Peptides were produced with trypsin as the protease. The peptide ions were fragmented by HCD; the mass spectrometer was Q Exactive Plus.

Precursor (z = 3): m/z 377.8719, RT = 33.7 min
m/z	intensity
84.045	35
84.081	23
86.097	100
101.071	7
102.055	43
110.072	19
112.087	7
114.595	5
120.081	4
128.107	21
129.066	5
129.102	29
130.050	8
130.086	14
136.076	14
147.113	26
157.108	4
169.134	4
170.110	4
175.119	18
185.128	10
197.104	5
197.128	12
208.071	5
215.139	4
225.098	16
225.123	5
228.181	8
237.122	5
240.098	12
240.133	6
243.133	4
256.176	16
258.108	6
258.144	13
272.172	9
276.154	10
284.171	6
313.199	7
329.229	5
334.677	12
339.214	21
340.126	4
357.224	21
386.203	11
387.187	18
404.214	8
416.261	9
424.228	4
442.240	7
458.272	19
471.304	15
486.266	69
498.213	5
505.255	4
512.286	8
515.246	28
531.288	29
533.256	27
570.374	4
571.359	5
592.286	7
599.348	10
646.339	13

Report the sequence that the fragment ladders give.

Since the precursor at m/z 377.8719 has charge 3+, its neutral mass is 1130.594 Da.

y-ion series, C-terminus onward, starting at 19.018 (water plus a proton):
y1 147.113: +128.095 = K
y2 276.154: +129.041 = E
y3 404.214: +128.060 = Q
y4 533.256: +129.042 = E
y5 646.339: +113.083 = L/I
Last y ion to MH+: 485.26 = unidentified residues

Reading from the N-terminal end, the b series starts at a proton (1.007):
b2 256.176: +255.169 = a gap (could be R + V, in either order)
b3 357.224: +101.048 = T
b4 486.266: +129.042 = E
b5 599.348: +113.082 = L/I

That gives (255.169 Da)TELEQEK; these steps do not settle the rest. L is written for L/I.

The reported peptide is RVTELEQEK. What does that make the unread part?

Gap 255.169 -> RV (255.170)
Total: 1130.593 Da calculated, 1130.594 Da from the precursor.

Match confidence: 0.99
Assignments:
84.05 → imm(E-H2O)
84.08 → imm(K-NH3)
86.10 → imm(L/I)
101.07 → imm(Q)
102.06 → imm(E)
112.09 → imm(R-NH3)
120.08 → b2-NH3 2+
129.10 → y1-H2O
130.09 → y1-NH3
147.11 → y1
170.11 → b3-H2O 2+
215.14 → int(EL-CO)
225.12 → int(EL-H2O)
228.18 → a2
240.10 → int(EQ-H2O)
243.13 → int(EL)
256.18 → b2
258.11 → int(EQ)
258.14 → y2-H2O
276.15 → y2
329.23 → a3
339.21 → b3-H2O
357.22 → b3
386.20 → y3-H2O
387.19 → y3-NH3
404.21 → y3
458.27 → a4
486.27 → b4
515.25 → y4-H2O
533.26 → y4
571.36 → a5
599.35 → b5
646.34 → y5